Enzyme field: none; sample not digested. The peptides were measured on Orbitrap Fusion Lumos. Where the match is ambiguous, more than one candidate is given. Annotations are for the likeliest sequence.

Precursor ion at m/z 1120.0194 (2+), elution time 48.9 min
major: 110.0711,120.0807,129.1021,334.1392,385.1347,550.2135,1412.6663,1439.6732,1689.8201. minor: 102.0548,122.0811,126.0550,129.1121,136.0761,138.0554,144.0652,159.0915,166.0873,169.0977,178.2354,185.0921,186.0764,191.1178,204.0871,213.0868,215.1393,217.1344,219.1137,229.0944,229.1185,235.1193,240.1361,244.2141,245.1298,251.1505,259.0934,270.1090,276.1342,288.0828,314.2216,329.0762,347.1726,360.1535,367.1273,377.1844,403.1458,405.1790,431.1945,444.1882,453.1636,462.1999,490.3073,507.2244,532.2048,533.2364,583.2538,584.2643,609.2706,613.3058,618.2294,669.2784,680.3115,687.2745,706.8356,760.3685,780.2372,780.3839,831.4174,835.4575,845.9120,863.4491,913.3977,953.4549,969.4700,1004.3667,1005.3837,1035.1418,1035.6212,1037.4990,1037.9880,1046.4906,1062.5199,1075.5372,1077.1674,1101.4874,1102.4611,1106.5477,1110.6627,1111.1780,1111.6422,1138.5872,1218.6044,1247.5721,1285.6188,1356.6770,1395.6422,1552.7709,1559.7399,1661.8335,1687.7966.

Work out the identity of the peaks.
166.0873 -> y1 +F, 453.1636 -> y4 +DGD, 550.2135 -> y5 +P, 687.2745 -> y6 +H, 1412.6663 -> y12, 706.8356 -> y12++, 1559.7399 -> y13 +F, 1687.7966 -> y15 +GA, 953.4549 -> y17++ +AF, 1046.4906 -> y19++ +AD, 219.1137 -> b2 +FA, 334.1392 -> b3 +D, 405.1790 -> b4 +A, 609.2706 -> b6 +FG, 680.3115 -> b7 +A, 1439.6732 -> b13, 1552.7709 -> b14 +L, 1689.8201 -> b15 +H, 532.2048 -> y5-H2O, 1395.6422 -> y12-NH3, 1037.9880 -> y19-NH3++, 191.1178 -> a2, 377.1844 -> a4, 1661.8335 -> a15, 185.0921 -> internal-PD-CO, 213.0868 -> internal-PD, 217.1344 -> internal-FP-CO, 229.1185 -> internal-DL, 235.1193 -> internal-HP, 245.1298 -> internal-FP, 251.1505 -> internal-LH, 270.1090 -> internal-PDG, 276.1342 -> internal-AFG, 288.0828 -> internal-DGD, 347.1726 -> internal-AFGA, 385.1347 -> internal-PDGD, 110.0711 -> immonium H, 120.0807 -> immonium F

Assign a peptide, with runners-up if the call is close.
- FADAFGAFPPRFDLHPDGDF | 99%

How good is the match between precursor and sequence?
That is an error of +3.2 ppm, since the calculated m/z is 1120.0158.